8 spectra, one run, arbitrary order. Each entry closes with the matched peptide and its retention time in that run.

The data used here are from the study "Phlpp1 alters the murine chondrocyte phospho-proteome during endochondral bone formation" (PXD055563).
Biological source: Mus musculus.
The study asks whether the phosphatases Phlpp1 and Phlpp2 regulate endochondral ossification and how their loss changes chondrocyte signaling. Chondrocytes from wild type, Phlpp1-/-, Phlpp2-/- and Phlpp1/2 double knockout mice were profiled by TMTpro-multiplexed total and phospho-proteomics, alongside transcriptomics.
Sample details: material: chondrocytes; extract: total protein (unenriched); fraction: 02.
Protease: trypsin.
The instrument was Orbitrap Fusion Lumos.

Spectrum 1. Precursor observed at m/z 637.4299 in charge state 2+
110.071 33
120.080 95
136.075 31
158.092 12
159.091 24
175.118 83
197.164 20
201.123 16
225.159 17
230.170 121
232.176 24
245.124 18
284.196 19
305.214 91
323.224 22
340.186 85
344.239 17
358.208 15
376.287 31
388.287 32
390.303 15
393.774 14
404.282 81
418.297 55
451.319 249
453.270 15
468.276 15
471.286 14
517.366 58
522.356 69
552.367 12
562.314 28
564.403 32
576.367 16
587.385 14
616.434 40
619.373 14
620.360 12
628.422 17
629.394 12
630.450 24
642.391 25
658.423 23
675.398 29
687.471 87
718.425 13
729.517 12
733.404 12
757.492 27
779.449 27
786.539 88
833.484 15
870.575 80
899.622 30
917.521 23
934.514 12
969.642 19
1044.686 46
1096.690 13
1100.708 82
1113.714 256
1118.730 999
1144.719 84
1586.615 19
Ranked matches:
1. (+304.21)-VLVAVLLSR - high
Assigned peaks: tag ion 305.214, b5 786.539, b4 687.471, y1 175.118, b1 404.282, y8 870.575, b2 517.366, b3 616.434, a1 376.287, b6 899.622, y7 757.492, y6 658.423, y2-NH3 245.124, parent-H2O++ 628.422, y3-NH3 358.208, y4-NH3 471.286, y5 587.385, y1-NH3 158.092
Recorded at 119.1 min

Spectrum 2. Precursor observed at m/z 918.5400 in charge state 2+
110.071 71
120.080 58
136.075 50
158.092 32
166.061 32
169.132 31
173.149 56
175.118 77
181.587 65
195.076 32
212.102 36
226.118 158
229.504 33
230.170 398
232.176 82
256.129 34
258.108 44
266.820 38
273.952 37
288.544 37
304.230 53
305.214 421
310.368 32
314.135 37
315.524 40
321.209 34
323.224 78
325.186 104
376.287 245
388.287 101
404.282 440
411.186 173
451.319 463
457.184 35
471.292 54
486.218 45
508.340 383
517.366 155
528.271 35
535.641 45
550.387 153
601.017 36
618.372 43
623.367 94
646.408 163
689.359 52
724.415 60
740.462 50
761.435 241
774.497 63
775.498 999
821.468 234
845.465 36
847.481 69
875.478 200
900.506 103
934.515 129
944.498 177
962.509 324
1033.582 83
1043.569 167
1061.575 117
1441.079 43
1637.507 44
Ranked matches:
1. (+304.21)-VLEDNSVPQVK(+304.21) - high
Assigned peaks: y4 775.498, y1 451.319, b1 404.282, tag ion 305.214, b6 962.509, a1 376.287, b4 761.435, b5 875.478, b6-H2O 944.498, b7-H2O 1043.569, b3 646.408, int(PQ) 226.118, b2 517.366, y2 550.387, a6 934.515, b7 1061.575, int(VPQ) 325.186, a7 1033.582, a5 847.481
Recorded at 77.8 min

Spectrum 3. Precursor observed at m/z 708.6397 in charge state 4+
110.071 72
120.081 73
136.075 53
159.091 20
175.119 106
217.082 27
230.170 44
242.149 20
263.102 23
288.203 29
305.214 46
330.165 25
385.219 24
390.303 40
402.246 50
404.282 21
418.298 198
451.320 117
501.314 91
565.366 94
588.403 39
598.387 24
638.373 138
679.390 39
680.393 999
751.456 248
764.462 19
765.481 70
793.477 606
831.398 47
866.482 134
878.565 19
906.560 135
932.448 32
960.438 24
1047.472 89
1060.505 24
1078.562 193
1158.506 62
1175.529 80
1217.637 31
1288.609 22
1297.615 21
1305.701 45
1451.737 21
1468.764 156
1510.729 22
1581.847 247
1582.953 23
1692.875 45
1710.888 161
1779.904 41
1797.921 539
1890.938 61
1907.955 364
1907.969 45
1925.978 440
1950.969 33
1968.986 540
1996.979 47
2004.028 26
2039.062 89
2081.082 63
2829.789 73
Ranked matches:
1. (+304.21)-LFDLIQSELYARPDDIHVNIR - high
Assigned peaks: b3 680.393, b4 793.477, y15 1797.921, y16 1925.978, y6 751.456, y13 1581.847, b1 418.298, y9 1078.562, y14 1710.888, y12 1468.764, y5 638.373, b5 906.560, y7 866.482, y1 175.119, b2 565.366, y4 501.314, y17 2039.062, Imm-F 120.081, Imm-H 110.071, a4 765.481, b15 2081.082, Imm-Y 136.075, y3 402.246, tag ion 305.214, y11 1305.701, y16-H2O 1907.969, y14-H2O 1692.875, y15-H2O 1779.904, a1 390.303, y10-NH3 1217.637, y2 288.203, int(SE) 217.082, int(SEL) 330.165, y3-NH3 385.219, int(FD) 263.102, y12-NH3 1451.737, int(IQ) 242.149, a5 878.565
Recorded at 119.0 min

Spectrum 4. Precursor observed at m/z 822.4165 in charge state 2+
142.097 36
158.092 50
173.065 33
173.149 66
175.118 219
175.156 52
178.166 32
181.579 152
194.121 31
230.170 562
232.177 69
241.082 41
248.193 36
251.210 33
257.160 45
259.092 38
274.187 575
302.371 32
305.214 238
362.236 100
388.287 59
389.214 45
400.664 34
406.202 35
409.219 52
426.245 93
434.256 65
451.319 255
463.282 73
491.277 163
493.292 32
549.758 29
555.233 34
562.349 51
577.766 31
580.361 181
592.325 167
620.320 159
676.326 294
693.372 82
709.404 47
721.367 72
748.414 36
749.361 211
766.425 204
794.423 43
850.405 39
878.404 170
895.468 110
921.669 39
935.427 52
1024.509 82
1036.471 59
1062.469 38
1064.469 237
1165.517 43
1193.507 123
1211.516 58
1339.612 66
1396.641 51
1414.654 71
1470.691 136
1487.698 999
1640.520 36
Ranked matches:
1. (+304.21)-GEEEEGEEK(+304.21) - high
Assigned peaks: y1 451.319, tag ion 305.214, b7 1064.469, b4 749.361, y4 766.425, y2 580.361, b5 878.404, a3 592.325, b2 491.277, b3 620.320, b8 1193.507, y5 895.468, b1 362.236, y6 1024.509, a2 463.282, a4 721.367, a7 1036.471, b6 935.427, y2-H2O 562.349, y3 709.404, a8 1165.517, a5 850.405, y4-H2O 748.414
Recorded at 35.7 min

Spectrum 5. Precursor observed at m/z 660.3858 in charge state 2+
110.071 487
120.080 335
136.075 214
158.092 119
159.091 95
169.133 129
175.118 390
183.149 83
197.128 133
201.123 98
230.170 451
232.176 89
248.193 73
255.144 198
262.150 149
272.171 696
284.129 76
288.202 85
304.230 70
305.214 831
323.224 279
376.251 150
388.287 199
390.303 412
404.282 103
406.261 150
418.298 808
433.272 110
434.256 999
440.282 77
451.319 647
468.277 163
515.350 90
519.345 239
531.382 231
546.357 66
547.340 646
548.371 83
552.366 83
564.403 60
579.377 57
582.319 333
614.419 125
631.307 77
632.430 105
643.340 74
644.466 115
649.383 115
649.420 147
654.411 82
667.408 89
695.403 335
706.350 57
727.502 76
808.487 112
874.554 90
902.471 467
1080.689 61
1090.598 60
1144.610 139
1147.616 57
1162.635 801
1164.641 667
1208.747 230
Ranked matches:
1. (+304.21)-LPVFGTEPR - fairly high
Assigned peaks: tag ion 305.214, b1 418.298, y2 272.171, y8 902.471, a1 390.303, y1 175.118, Imm-F 120.080, y2-NH3 255.144, b3 614.419, y1-NH3 158.092, b2 515.350, int(PVFGTE) 631.307, y6 706.350
Recorded at 89.0 min

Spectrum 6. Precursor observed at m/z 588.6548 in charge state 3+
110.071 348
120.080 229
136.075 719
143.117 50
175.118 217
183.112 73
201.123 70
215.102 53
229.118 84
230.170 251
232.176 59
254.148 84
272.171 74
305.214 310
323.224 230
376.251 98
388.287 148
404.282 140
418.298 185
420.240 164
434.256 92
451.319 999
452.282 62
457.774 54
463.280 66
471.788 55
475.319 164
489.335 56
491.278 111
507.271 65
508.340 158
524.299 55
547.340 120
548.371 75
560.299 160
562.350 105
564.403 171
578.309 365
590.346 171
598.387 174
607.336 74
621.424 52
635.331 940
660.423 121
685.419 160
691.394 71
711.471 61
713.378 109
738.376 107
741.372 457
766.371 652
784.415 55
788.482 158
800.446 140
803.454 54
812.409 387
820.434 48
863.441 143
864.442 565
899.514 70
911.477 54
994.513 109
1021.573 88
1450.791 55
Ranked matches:
1. (+304.21)-DSQMVVDSFK(+304.21) - high
Assigned peaks: y1 451.319, b3 635.331, b4 766.371, tag ion 305.214, Imm-F 120.080, y2 598.387, b1 420.240, y3 685.419, y4 800.446, y6-NH3++ 491.278, a4 738.376, a3 607.336, y5 899.514, b2 507.271
Recorded at 82.7 min

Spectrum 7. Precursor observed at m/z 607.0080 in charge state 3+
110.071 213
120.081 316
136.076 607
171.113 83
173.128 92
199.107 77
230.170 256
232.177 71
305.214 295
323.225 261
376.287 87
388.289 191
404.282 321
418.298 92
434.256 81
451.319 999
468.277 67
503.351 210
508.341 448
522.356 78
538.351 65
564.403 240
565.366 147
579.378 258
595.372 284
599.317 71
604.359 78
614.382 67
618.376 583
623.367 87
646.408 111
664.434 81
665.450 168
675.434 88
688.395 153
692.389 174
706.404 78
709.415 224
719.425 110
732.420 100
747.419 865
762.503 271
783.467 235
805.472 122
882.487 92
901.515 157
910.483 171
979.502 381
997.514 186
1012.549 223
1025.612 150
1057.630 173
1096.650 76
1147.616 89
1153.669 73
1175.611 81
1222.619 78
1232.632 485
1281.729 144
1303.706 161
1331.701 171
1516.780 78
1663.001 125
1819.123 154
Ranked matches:
1. (+304.21)-VVDEYSLNSGK(+304.21) - high
Assigned peaks: y1 451.319, b4 747.419, Imm-Y 136.076, b3 618.376, y2 508.341, b6-H2O 979.502, b1 404.282, tag ion 305.214, y3 595.372, y4 709.415, b2 503.351, b6 997.514, y4-NH3 692.389, b5 910.483, y5-NH3 805.472, a4 719.425, a5 882.487, a1 376.287
Recorded at 74.1 min

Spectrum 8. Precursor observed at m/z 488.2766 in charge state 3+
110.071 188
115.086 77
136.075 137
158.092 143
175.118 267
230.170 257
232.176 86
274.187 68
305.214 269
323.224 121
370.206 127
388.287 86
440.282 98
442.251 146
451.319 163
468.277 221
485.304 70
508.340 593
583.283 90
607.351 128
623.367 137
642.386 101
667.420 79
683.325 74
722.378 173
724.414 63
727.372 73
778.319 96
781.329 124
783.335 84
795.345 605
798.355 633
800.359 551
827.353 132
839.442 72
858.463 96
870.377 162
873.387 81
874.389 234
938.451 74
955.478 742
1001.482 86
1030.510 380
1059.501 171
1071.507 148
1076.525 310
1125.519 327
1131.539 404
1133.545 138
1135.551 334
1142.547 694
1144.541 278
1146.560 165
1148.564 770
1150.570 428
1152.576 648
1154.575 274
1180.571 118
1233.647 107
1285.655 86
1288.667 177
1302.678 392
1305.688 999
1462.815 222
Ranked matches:
1. (+304.21)-YRDTDGK(+304.21) - high
Assigned peaks: b5 955.478, y2 508.340, tag ion 305.214, parent 1462.815, b1 468.277, b3-NH3 722.378, y1 451.319, y3 623.367, Imm-Y 136.075, b2-NH3 607.351, b3++ 370.206, a1 440.282, b5-NH3 938.451, y5 839.442, y4 724.414
Recorded at 33.9 min